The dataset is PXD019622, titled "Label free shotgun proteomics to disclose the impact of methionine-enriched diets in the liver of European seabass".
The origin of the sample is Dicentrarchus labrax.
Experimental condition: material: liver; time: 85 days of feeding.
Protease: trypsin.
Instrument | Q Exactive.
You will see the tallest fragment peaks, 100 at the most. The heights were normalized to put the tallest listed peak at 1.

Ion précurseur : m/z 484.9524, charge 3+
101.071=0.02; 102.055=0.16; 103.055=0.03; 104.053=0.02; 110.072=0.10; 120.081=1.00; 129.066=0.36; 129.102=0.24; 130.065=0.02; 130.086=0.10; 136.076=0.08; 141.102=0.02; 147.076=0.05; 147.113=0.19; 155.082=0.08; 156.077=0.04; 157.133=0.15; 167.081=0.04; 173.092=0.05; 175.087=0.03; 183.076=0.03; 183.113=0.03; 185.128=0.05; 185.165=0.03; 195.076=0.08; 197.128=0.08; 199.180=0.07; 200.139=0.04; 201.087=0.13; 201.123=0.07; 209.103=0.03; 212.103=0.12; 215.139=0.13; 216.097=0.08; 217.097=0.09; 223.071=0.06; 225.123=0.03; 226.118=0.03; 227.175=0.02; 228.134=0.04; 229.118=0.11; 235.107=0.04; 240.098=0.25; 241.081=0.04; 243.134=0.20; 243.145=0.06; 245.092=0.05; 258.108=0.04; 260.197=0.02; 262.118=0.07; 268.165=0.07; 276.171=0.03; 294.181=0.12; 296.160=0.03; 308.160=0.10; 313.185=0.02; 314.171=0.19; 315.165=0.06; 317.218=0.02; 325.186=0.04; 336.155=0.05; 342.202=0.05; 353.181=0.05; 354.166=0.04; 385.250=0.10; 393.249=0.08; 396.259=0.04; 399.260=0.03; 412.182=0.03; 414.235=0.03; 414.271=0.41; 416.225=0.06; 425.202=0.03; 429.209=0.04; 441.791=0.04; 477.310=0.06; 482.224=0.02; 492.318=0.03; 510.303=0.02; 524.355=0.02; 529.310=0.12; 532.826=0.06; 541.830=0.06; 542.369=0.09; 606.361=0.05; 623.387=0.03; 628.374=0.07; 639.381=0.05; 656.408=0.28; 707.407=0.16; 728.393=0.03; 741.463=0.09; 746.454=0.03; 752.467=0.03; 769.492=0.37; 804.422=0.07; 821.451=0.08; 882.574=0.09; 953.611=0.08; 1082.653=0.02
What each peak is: 101.071 = imm Q, 102.055 = a1, 129.102 = y1-H2O, 130.086 = y1-NH3, 147.113 = y1, 240.098 = b2-H2O, 241.081 = b2-NH3, 258.108 = b2, 260.197 = y2, 268.165 = int(PGL), 296.160 = int(IEA-H2O), 314.171 = int(IEA), 317.218 = y3, 353.181 = b3-H2O, 354.166 = b3-NH3, 385.250 = y7^2, 396.259 = y4-H2O, 414.271 = y4, 441.791 = y8^2, 477.310 = y9^2, 482.224 = b4-H2O, 532.826 = y10-H2O^2, 541.830 = y10^2, 542.369 = y5, 639.381 = y6-NH3, 656.408 = y6, 752.467 = y7-NH3, 769.492 = y7, 882.574 = y8, 953.611 = y9, 1082.653 = y10
Rank 1: EQIEAILNKPGLK
Estimated probability: 99%
Molecular formula: C65H113N17O20
Monoisotopic mass: 1451.8348 Da
Mass error: +0.4 ppm
Explained intensity: 38%
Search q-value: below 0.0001
From protein: aldose reductase (LOC127359131, A0A8P4G4T6)
Protein positions: 165-177